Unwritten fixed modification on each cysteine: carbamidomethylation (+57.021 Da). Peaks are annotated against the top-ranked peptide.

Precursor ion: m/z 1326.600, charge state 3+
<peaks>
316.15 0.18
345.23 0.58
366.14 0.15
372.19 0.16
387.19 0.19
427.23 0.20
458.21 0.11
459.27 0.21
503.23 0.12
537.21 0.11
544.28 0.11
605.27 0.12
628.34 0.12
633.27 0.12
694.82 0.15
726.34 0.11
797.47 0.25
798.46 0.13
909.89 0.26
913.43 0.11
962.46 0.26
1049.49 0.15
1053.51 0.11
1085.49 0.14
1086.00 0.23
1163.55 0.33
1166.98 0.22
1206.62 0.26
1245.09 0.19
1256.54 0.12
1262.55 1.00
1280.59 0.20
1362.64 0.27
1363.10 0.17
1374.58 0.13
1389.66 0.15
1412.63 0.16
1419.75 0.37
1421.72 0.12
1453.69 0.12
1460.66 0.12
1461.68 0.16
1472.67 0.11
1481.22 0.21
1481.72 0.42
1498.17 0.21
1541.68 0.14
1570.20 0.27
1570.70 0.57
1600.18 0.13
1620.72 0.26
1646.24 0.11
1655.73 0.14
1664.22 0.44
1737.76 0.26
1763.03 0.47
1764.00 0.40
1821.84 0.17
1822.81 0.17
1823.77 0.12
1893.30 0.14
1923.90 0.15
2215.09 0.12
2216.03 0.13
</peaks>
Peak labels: 345.23 -> y3, 1570.70 -> y29++ M+1, 1664.22 -> y31++, 1163.55 -> y21++, 1570.20 -> y29++, 1737.76 -> y32++, 1620.72 -> y30++, 962.46 -> y17++, 1498.17 -> y27++, 1280.59 -> y23++, 1245.09 -> y22++, 372.19 -> b4, 1412.63 -> y25++, 1049.49 -> y9, 1923.90 -> y17, 1541.68 -> y28++, 1655.73 -> y31-NH3++, 1893.30 -> b36-NH3++, 1085.49 -> y19++, 633.27 -> b6-NH3, 1460.66 -> y26-H2O++, 503.23 -> b5
Assignment: LSGNMFSTGSGNTYAYGVMDSGYRPNLSPEEAYDLGR with an M+1 precursor (probable, 90%)
Elemental formula: C171H254N46O60S2; Calculated monoisotopic mass: 3975.7680 Da; Protein's organism: Homo sapiens; Observed mass: 3976.778 Da (M+1 peak)

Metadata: Sample organism: Homo sapiens. Proteins were digested with trypsin. For these spectra the fragmentation method was HCD.